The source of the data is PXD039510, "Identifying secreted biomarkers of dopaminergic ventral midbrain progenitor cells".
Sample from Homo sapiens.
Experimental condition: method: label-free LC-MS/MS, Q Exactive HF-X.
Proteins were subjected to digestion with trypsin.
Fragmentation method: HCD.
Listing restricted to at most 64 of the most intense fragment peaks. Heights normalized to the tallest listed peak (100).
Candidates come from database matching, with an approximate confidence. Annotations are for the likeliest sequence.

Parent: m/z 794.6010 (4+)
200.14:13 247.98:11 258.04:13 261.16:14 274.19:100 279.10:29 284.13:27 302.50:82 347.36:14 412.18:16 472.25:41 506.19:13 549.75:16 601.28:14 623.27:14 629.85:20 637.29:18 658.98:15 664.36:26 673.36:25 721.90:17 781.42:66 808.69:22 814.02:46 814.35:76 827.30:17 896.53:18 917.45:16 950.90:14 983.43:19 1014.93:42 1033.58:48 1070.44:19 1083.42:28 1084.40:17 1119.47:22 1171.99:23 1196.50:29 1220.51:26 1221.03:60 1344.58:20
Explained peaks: 274.19 [y2], 279.10 [b2], 284.13 [PGE internal], 412.18 [PGEQ internal], 506.19 [b5-H2O], 637.29 [b6], 814.02 [y20³⁺], 814.35 [y20³⁺ 13C], 827.30 [y6], 950.90 [y14²⁺], 1014.93 [y16²⁺], 1070.44 [y17-NH3²⁺], 1083.42 [y8], 1171.99 [y19²⁺], 1196.50 [y9], 1220.51 [y20²⁺]
Proposed peptides:
#1 YDGSTIVPGEQGAEYQHFIQQC(cys)TDDVR (very low, 35%)